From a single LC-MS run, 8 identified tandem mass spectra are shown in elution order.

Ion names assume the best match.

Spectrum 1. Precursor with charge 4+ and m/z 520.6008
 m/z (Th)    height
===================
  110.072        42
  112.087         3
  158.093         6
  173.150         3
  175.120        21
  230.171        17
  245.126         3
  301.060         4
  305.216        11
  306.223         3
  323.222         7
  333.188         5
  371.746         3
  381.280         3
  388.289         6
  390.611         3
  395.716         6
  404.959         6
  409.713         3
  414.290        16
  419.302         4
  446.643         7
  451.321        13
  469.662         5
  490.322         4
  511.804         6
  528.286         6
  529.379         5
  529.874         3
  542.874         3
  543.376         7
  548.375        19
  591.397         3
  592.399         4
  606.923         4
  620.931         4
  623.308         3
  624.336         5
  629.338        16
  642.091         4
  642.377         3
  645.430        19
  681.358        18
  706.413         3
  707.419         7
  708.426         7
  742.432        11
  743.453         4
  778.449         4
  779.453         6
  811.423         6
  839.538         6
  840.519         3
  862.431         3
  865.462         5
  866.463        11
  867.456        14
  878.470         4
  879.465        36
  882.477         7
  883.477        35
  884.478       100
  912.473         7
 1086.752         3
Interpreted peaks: cleaved tag at 305.216; y3 2+ at 323.222; y4 2+ at 371.746; b2 3+ at 390.611; b3 3+ at 414.290; b4 3+ at 446.643; y1 at 451.321; y2 at 548.375; b3 2+ at 620.931; y3 at 645.430; y5 at 839.538
Call: [TMTpro]-K[TMTpro]K[TMTpro]APPPPK[TMTpro], confident, 99%
Calculated monoisotopic mass: 2078.3722 Da | Mass error: +0.9 ppm | Precursor neutral mass: 2078.374 Da | Stretches of unproven order: K1-K2

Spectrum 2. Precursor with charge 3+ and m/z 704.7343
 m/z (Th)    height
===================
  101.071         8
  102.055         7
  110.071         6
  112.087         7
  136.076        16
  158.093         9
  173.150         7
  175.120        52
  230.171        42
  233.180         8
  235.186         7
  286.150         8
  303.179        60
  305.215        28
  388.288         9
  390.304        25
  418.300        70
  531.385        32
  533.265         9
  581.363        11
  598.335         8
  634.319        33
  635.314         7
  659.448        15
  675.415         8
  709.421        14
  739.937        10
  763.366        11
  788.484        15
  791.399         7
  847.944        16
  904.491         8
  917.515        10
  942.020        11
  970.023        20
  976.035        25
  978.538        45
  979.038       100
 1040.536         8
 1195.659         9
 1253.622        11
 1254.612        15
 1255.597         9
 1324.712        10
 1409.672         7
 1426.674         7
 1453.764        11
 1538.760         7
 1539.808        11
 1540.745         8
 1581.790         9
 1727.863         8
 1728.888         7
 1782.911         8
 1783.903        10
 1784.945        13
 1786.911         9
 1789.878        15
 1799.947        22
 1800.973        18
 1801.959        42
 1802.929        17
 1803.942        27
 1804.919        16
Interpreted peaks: immonium Q at 101.071; immonium E at 102.055; immonium R-NH3 at 112.087; y1-NH3 at 158.093; y1 at 175.120; y2-NH3 at 286.150; y2 at 303.179; cleaved tag at 305.215; a1 at 390.304; b1 at 418.300; b2 at 531.385; y4 at 533.265; y7 2+ at 598.335; y5 at 634.319; b3 at 659.448; b6 2+ at 675.415; b7 2+ at 739.937; y6 at 763.366; b4 at 788.484; y10 2+ at 791.399; y11 2+ at 847.944; b5 at 917.515; y7 at 1195.659; y8 at 1324.712; y9 at 1453.764; y10 at 1581.790
Call: [TMTpro]-LIQEEK[TMTpro]ETTEQR, confident, 99%
Calculated monoisotopic mass: 2111.1719 Da | Mass error: +4.3 ppm | Precursor neutral mass: 2111.181 Da | Stretches of unproven order: T9-E10

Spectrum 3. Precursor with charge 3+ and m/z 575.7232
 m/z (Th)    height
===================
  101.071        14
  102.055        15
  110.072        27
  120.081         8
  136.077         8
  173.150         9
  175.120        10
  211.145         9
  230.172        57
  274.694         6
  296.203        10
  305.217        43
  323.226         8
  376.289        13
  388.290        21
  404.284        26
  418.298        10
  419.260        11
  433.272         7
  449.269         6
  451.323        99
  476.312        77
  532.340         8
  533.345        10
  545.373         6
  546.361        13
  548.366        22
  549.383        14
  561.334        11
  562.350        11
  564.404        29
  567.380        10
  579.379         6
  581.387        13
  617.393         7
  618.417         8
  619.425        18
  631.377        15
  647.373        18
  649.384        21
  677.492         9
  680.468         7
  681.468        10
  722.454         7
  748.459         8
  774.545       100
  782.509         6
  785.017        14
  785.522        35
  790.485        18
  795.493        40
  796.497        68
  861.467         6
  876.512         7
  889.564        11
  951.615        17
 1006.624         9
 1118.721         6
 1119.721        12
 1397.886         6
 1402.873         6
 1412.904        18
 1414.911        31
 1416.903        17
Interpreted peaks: cleaved tag at 305.217; a1 at 376.289; b1 at 404.284; y1 at 451.323; b3 2+ at 476.312; y2 at 564.404; b5 2+ at 581.387; y3 at 677.492; y4 at 774.545; y5 at 889.564; b3 at 951.615
Call: [TMTpro]-VK[TMTpro]DPLIK[TMTpro], confident, 99%
Calculated monoisotopic mass: 1724.1382 Da | Mass error: +5.6 ppm | Precursor neutral mass: 1724.148 Da | Stretches of unproven order: none

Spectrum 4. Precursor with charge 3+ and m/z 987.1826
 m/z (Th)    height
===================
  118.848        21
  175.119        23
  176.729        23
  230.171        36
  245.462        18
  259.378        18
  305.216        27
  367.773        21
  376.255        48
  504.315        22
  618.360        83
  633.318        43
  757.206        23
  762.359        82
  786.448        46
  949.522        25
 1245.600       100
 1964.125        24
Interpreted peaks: y1 at 175.119; cleaved tag at 305.216; b1 at 376.255; b2 at 504.315; b3 at 618.360; y7 at 633.318; y8 at 762.359; b5 at 786.448; b6 at 949.522; y13 at 1245.600
Call: [TMTpro]-AQNPAYFEGK[TMTpro]PASLDEGAMAGAR, fairly confident, 90%
Calculated monoisotopic mass: 2958.5155 Da | Mass error: +3.5 ppm | Precursor neutral mass: 2958.526 Da | Stretches of unproven order: P4-A5, F7-K10, P11-D15, G17-A22

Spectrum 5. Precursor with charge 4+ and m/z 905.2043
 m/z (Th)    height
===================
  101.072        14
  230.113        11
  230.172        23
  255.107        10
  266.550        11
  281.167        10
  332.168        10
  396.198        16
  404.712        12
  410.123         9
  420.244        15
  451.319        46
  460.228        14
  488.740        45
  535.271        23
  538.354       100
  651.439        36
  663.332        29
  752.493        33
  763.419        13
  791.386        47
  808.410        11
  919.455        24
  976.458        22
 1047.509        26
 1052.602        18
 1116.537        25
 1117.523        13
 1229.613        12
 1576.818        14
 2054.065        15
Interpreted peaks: immonium Q at 101.072; internal QT at 230.113; b1 at 420.244; y1 at 451.319; b2 at 535.271; y2 at 538.354; y3 at 651.439; b3 at 663.332; y4 at 752.493; b4 at 791.386; b5 at 919.455; b6 at 976.458; b7 at 1047.509; y7 at 1052.602; b8-H2O at 1116.537; b8-NH3 at 1117.523; b9-H2O at 1229.613
Call: [TMTpro]-DDQQQGASLGTSQDNSQTSSLIDGQTLSK[TMTpro], fairly confident, 90%
Calculated monoisotopic mass: 3616.7950 Da | Mass error: -1.9 ppm | Precursor neutral mass: 3616.788 Da | Stretches of unproven order: S8-I22, D23-Q25

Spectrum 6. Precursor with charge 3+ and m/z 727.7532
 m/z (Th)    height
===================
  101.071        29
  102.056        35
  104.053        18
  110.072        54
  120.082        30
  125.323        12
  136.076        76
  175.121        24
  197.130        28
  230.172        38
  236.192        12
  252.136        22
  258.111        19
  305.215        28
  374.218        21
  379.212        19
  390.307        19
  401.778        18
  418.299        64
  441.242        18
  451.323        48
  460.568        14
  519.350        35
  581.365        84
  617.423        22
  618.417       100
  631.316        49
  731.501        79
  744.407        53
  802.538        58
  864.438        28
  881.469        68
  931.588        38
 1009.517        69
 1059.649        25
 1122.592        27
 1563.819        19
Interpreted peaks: immonium Q at 101.071; immonium E at 102.056; immonium H at 110.072; y1 at 175.121; y4 2+ at 252.136; internal EQ at 258.111; cleaved tag at 305.215; y3 at 374.218; internal IQH at 379.212; a1 at 390.307; b1 at 418.299; y7 2+ at 441.242; b2 at 519.350; b3 at 618.417; y5 at 631.316; b4 at 731.501; y6 at 744.407; b5 at 802.538; y7-NH3 at 864.438; y7 at 881.469; b6 at 931.588; y8 at 1009.517; b7 at 1059.649; y9 at 1122.592; y13 at 1563.819
Call: [TMTpro]-LTVIAEQIQHLQEQAR, confident, 99%
Calculated monoisotopic mass: 2180.2238 Da | Mass error: +6.4 ppm | Precursor neutral mass: 2180.238 Da | Stretches of unproven order: Q14-A15

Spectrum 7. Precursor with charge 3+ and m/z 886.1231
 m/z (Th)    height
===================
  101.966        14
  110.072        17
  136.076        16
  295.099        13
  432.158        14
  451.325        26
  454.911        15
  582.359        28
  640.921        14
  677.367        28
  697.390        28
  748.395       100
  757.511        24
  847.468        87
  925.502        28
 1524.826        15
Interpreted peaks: y1 at 451.325; y2 at 582.359; b3 at 677.367; y3 at 697.390; b4 at 748.395; b5 at 847.468; y5 at 925.502
Call: [TMTpro]-DWAAVLGEADDGNLDLDMK[TMTpro], fairly confident, 90%
Calculated monoisotopic mass: 2655.3347 Da | Mass error: +4.8 ppm | Precursor neutral mass: 2655.347 Da | Stretches of unproven order: D1-A3, L6-L14, D15-L16

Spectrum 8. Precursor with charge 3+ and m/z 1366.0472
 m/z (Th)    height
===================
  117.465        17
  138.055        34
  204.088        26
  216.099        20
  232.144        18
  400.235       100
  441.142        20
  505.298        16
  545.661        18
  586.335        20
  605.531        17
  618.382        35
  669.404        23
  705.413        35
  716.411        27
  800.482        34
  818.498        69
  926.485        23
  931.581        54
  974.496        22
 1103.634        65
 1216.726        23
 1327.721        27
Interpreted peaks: internal NT at 216.099; y2 at 232.144; y4 at 400.235; b2 at 505.298; y6 at 586.335; b3 at 618.382; b4 at 705.413; b5-H2O at 800.482; b5 at 818.498; b6 at 931.581; y18 2+ at 974.496; b8 at 1103.634; b9 at 1216.726; y12 at 1327.721
Call: [TMTpro]-EALSIIGDINTTTVSTPMPPPVDDSWLQVQSVPAGR, fairly confident, 90%
Calculated monoisotopic mass: 4095.1159 Da | Mass error: +0.9 ppm | Precursor neutral mass: 4095.120 Da | Stretches of unproven order: E1-A2, G7-D8, N10-M18, P19-D24, S25-Q30, S31-V32, P33-A34, G35-R36

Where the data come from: The biological source of the sample is Mus musculus. Recorded for this sample: material: medial prefrontal cortex. Protease used: trypsin. Note that the instrument was Orbitrap Fusion Lumos.